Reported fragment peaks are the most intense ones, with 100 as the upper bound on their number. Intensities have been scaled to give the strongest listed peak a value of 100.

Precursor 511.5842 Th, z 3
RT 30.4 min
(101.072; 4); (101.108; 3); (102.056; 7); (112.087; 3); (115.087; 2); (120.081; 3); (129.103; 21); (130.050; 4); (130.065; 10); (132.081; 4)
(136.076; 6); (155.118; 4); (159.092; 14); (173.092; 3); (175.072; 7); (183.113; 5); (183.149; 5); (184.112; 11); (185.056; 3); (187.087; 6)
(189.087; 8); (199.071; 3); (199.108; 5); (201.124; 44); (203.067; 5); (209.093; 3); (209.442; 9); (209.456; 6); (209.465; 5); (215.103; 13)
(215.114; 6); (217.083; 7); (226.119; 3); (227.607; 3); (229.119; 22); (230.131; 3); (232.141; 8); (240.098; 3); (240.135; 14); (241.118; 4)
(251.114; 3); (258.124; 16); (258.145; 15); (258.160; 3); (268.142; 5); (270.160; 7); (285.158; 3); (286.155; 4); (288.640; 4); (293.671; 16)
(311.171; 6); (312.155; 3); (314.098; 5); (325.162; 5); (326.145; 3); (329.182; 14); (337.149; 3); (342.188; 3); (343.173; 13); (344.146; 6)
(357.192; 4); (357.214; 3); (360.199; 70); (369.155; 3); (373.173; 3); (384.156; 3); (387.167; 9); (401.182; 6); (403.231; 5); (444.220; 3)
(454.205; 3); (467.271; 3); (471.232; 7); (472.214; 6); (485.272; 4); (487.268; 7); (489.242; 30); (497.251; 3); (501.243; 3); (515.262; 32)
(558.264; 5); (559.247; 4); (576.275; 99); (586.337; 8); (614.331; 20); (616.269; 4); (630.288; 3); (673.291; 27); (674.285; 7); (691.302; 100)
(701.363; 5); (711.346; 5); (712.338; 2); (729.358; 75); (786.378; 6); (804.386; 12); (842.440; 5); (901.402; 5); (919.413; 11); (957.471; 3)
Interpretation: KEAWVDIDSEQRG - 99%
Modifications: none
Chemical formula: C65H101N19O24
Explained intensity: 80%
Backbone bonds with an ion: 10 of 12
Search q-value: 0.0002
Annotation:
| m/z | ion |
|---|---|
| 101.07 | immonium Q |
| 101.11 | a1 |
| 102.06 | immonium E |
| 112.09 | immonium R-NH3 |
| 159.09 | immonium W |
| 175.07 | int DS-CO |
| 185.06 | int DS-H2O |
| 189.09 | int SE-CO |
| 199.07 | int SE-H2O |
| 201.12 | int DI-CO |
| 203.07 | int DS |
| 215.10 | int VD |
| 215.11 | y2-NH3 |
| 217.08 | int SE |
| 229.12 | int DI |
| 230.13 | int AW-CO |
| 232.14 | y2 |
| 240.14 | b2-H2O |
| 241.12 | b2-NH3 |
| 258.12 | int AW |
| 258.15 | b2 |
| 258.16 | int WV-CO |
| 286.16 | int WV |
| 288.64 | y5²⁺ |
| 311.17 | b3-H2O |
| 312.16 | b3-NH3 |
| 329.18 | b3 |
| 337.15 | y6-H2O²⁺ |
| 342.19 | y3-H2O |
| 343.17 | y3-NH3 |
| 344.15 | int DID |
| 357.19 | int AWV |
| 360.20 | y3 |
| 369.16 | int EAW-H2O |
| 387.17 | int EAW |
| 401.18 | int WVD |
| 471.23 | y4-H2O |
| 472.21 | y4-NH3 |
| 487.27 | a4 |
| 489.24 | y4 |
| 497.25 | b4-H2O |
| 501.24 | int SEQR |
| 515.26 | b4 |
| 558.26 | y5-H2O |
| 559.25 | y5-NH3 |
| 576.28 | y5 |
| 586.34 | a5 |
| 614.33 | b5 |
| 673.29 | y6-H2O |
| 691.30 | y6 |
| 701.36 | a6 |
| 711.35 | b6-H2O |
| 712.34 | b6-NH3 |
| 729.36 | b6 |
| 786.38 | y7-H2O |
| 804.39 | y7 |
| 842.44 | b7 |
| 901.40 | y8-H2O |
| 919.41 | y8 |
| 957.47 | b8 |

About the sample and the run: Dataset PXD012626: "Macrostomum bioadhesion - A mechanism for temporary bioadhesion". The sample was taken from Macrostomum lignano. Enzymatic digestion was performed using Lys-N. Acquired on Q Exactive with HCD.